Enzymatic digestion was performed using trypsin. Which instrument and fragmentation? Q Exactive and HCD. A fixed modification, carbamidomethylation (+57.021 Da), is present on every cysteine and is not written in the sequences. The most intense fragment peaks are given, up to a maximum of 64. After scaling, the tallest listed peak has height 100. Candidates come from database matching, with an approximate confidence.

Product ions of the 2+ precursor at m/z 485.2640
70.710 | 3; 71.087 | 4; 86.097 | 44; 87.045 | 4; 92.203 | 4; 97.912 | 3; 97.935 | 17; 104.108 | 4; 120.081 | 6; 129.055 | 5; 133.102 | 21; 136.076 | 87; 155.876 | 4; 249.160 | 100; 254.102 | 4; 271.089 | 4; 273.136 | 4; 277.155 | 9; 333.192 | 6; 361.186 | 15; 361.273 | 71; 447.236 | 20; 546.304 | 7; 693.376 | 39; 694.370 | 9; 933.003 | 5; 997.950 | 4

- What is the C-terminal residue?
  K, lysine.

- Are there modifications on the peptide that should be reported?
  No, there is none to report.

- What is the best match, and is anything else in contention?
  YIFVNWK (very strong)

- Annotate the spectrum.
  333.192 is y2; 447.236 is y3; 546.304 is y4; 693.376 is y5; 277.155 is b2; 249.160 is a2; 361.186 is int. FVN; 86.097 is imm(L/I); 120.081 is imm(F); 136.076 is imm(Y)

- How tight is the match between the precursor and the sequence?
  Referenced to the computed m/z of 485.2633, the error is +1.5 ppm.

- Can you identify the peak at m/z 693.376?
  m/z 693.376 = y5; the last 5 residues (FVNWK), charge 1+.

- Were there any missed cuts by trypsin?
  No.

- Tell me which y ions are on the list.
  y2, y3, y4 and y5.